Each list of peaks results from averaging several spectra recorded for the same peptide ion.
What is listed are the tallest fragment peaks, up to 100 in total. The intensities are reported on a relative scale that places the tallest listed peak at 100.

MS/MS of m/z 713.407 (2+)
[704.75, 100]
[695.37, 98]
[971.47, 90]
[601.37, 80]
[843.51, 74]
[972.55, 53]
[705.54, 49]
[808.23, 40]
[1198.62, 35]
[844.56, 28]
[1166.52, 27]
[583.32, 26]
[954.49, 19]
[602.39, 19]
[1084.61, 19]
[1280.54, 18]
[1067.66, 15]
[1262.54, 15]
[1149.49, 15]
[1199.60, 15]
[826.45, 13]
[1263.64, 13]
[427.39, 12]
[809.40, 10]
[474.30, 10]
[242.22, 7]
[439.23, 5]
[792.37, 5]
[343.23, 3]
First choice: INNLQEIQNVIK (confidence 0.99)
Mods: none
Theoretical neutral mass: 1424.7987 Da
Intensity explained: 71%
Bonds covered: 6 of 11
Explained peaks: y5 601.37, y7 843.51, y8 971.47, y9 1084.61, y10 1198.62, b5 583.32, b10 1166.52, y2-H2O 242.22, y7-NH3 826.45, y8-NH3 954.49, b10-NH3 1149.49, a4 427.39, b9 or y9-NH3 1067.66, prec-H2O^2 704.75, y5 iso1 602.39, y7 iso1 844.56, y8 iso1 972.55, y10 iso1 1199.60

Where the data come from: Source species: Plasmodium falciparum. How were the ions fragmented? By CID. Fragment m/z values are accurate only to about 0.5.